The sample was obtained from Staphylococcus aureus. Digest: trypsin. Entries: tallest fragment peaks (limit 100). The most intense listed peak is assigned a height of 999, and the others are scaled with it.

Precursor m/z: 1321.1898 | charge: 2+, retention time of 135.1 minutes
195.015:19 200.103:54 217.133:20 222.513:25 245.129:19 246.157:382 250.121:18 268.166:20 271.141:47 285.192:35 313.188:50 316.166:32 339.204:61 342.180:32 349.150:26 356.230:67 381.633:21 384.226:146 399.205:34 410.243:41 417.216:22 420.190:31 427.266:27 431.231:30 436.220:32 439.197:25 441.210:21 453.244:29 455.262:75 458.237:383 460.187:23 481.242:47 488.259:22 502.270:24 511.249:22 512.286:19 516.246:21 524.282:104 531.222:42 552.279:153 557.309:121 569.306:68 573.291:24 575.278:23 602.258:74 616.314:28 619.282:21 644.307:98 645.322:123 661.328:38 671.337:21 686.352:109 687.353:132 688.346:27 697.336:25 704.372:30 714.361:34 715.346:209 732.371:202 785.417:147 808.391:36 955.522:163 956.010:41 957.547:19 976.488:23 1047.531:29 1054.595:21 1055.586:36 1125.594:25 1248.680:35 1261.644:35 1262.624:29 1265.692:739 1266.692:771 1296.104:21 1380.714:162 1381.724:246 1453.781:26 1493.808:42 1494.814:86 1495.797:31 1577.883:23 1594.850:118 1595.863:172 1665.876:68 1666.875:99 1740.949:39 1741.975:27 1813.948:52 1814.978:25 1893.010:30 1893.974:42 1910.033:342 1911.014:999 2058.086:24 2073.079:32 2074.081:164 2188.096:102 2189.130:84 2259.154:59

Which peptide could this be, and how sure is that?
AGALAANYPFATIDPNVGIVEVPDAR
Confidence: near certain, 99%
Also possible: -

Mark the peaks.
246.16: y2
458.24: y4
557.31: y5
686.35: y6
785.42: y7
955.52: y9
1054.60: y10
1265.69: y12
1380.71: y13
1493.81: y14
1594.85: y15
1665.88: y16
2073.08: y19
200.10: b3
313.19: b4
384.23: b5
455.26: b6
569.31: b7
732.37: b8
976.49: b10
1047.53: b11
441.21: y4-NH3
552.28: b7-NH3
714.36: b8-H2O
715.35: b8-NH3
285.19: a4
356.23: a5
427.27: a6
704.37: a8
217.13: internal PF-CO
245.13: internal PF
271.14: internal NVG
316.17: internal PFA
349.15: internal ANY
417.22: internal PFAT
420.19: internal AANY
1266.69: y12 iso1
1381.72: y13 iso1
1595.86: y15 iso1
1666.88: y16 iso1

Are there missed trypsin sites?
There are none.

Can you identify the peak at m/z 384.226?
The signal at m/z 384.226 is annotated b5: the first 5 residues (AGALA), charge 1+.

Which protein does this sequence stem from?
Ribosome-binding ATPase YchF (ychF, A0A380EEK2), residues 25 to 50 (other genes whose proteins hold it: 1).

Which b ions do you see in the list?
b3, b4, b5, b6, b7, b8, b10 and b11.